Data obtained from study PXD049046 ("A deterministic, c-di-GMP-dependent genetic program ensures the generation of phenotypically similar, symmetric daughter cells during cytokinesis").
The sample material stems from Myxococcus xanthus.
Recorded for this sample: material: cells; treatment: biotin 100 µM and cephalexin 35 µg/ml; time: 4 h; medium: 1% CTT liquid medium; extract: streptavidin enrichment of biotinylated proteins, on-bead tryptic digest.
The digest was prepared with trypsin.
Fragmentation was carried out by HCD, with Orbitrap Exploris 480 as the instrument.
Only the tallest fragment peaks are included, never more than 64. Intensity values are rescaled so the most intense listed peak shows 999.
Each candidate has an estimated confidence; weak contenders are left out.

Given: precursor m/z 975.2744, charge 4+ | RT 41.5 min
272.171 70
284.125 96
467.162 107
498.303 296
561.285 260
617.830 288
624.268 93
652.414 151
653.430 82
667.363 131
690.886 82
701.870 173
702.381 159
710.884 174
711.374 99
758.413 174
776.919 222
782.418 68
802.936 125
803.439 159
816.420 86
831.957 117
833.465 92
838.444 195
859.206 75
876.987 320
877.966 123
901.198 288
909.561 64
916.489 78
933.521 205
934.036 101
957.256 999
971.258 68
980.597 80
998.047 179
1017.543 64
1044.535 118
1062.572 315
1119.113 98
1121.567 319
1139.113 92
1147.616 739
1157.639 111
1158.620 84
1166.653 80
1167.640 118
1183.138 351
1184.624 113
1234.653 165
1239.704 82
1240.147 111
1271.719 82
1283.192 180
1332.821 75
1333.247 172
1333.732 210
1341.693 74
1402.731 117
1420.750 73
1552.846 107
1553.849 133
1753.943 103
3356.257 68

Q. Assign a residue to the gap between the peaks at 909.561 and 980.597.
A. The step is 71.036; alanine (A) has residue mass 71.037 and matches it.

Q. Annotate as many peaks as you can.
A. y2 272.17, y6 652.41, y8 909.56, y9 980.60, y11 1166.65, y13^2 690.89, y15 1552.85, y15^2 776.92, y16^2 833.47, y17^2 876.99, y18^2 933.52, y19^2 998.05, y20^2 1062.57, y21^2 1119.11, y22^2 1147.62, y23^2 1183.14, y25^2 1283.19, b4 498.30, b8 838.44, b11 1121.57, b11^2 561.29, b12 1234.65, b12^2 617.83, b13 1333.73, b13^2 667.36, b14 1420.75, b14^2 710.88, b16^2 802.94, y22-NH3^2 1139.11, b14-H2O 1402.73, b14-H2O^2 701.87, b15-H2O^2 758.41, PDA internal 284.13, b16^2 iso1 803.44, y15 iso1 1553.85

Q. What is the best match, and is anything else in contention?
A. RVEIPDAGPGEIVSIAGIEEISIGDTIADAEKPVALPR
Assignment confidence: high

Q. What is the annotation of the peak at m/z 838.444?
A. That peak, m/z 838.444, is b8: the first 8 residues (RVEIPDAG), charge 1+.